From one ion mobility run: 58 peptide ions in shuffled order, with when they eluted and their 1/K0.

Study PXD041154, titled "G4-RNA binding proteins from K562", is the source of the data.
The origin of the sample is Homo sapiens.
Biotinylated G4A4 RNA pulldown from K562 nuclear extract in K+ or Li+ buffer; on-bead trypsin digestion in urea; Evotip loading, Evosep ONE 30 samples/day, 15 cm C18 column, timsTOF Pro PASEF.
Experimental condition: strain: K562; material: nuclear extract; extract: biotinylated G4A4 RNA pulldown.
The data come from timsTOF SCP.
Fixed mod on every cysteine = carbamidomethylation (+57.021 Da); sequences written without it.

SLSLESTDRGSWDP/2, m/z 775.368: 27.2 min, 1/K0 0.979
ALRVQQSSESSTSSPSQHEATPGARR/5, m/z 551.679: 9.5 min, 1/K0 0.834
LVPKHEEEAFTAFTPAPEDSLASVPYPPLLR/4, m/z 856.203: 38.5 min, 1/K0 0.974
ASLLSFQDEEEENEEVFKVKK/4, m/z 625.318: 28.6 min, 1/K0 0.824
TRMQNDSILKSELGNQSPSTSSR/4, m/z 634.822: 18.3 min, 1/K0 0.878
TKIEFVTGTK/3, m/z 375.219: 16.7 min, 1/K0 0.703
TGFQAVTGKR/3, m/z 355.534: 12.7 min, 1/K0 0.689
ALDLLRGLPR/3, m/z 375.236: 29.5 min, 1/K0 0.740
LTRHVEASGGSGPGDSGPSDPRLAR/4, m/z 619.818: 11.8 min, 1/K0 0.905
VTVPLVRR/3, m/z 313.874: 16.1 min, 1/K0 0.672
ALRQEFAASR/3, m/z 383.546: 13.2 min, 1/K0 0.718
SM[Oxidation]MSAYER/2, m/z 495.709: 12.8 min, 1/K0 0.788
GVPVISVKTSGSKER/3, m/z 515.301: 13.9 min, 1/K0 0.759
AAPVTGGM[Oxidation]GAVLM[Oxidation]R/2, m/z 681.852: 15.9 min, 1/K0 0.938
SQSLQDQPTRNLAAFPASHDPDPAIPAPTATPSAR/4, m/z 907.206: 24.7 min, 1/K0 1.033
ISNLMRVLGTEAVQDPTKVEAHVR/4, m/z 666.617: 28.3 min, 1/K0 0.903
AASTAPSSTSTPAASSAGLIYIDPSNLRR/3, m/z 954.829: 28.7 min, 1/K0 1.137
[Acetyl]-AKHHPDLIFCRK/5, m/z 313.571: 14.5 min, 1/K0 0.656
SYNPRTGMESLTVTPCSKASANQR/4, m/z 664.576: 18.6 min, 1/K0 0.919
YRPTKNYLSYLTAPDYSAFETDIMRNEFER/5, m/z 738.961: 39.4 min, 1/K0 0.936
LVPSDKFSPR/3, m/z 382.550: 15.5 min, 1/K0 0.711
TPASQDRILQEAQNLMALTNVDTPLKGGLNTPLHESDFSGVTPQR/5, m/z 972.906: 42.1 min, 1/K0 1.143
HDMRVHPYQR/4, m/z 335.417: 8.3 min, 1/K0 0.664
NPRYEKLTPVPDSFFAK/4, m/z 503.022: 25.8 min, 1/K0 0.813
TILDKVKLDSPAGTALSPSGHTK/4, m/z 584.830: 22.9 min, 1/K0 0.884
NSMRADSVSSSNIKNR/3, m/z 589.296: 9.8 min, 1/K0 0.868
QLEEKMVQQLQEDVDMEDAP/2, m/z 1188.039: 38.1 min, 1/K0 1.225
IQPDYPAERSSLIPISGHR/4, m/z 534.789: 21.9 min, 1/K0 0.826
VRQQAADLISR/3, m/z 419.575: 14.2 min, 1/K0 0.723
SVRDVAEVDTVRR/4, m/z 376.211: 13.4 min, 1/K0 0.709
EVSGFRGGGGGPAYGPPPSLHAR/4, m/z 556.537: 18.6 min, 1/K0 0.835
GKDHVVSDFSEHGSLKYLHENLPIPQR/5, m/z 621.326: 24.2 min, 1/K0 0.878
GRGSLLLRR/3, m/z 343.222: 11.8 min, 1/K0 0.689
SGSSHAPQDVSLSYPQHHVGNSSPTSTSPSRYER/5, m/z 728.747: 15.3 min, 1/K0 0.971
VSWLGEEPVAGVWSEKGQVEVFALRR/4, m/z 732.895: 37.2 min, 1/K0 0.968
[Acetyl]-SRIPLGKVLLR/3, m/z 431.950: 27.1 min, 1/K0 0.753
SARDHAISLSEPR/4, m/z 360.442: 13.3 min, 1/K0 0.696
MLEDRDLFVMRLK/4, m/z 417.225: 29.1 min, 1/K0 0.732
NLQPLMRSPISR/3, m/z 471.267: 21.9 min, 1/K0 0.764
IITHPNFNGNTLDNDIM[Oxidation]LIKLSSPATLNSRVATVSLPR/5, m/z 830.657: 37.2 min, 1/K0 1.022
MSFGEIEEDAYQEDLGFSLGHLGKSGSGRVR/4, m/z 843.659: 36.4 min, 1/K0 1.033
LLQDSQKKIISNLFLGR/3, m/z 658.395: 31.2 min, 1/K0 0.911
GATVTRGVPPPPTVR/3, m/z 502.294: 15.4 min, 1/K0 0.819
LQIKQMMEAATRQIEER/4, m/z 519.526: 33.5 min, 1/K0 0.799
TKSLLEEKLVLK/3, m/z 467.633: 21.8 min, 1/K0 0.781
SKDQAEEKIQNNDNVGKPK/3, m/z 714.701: 8.6 min, 1/K0 0.920
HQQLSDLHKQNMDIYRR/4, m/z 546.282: 14.6 min, 1/K0 0.794
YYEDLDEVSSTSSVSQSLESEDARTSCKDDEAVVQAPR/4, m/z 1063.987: 26.6 min, 1/K0 1.107
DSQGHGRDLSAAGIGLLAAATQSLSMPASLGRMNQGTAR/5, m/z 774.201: 42.0 min, 1/K0 1.029
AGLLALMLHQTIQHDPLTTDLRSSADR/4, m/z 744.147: 39.1 min, 1/K0 0.935
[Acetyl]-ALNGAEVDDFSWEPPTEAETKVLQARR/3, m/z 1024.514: 35.5 min, 1/K0 1.067
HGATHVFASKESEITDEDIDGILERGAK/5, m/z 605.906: 26.2 min, 1/K0 0.902
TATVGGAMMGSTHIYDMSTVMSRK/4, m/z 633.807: 27.9 min, 1/K0 0.907
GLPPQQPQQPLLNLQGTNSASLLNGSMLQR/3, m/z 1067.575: 38.3 min, 1/K0 1.063
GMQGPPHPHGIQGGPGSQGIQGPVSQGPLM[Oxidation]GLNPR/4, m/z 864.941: 23.9 min, 1/K0 0.910
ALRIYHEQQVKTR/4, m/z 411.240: 11.0 min, 1/K0 0.740
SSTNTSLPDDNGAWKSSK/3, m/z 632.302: 16.3 min, 1/K0 0.802
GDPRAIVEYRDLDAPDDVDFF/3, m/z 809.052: 37.7 min, 1/K0 0.878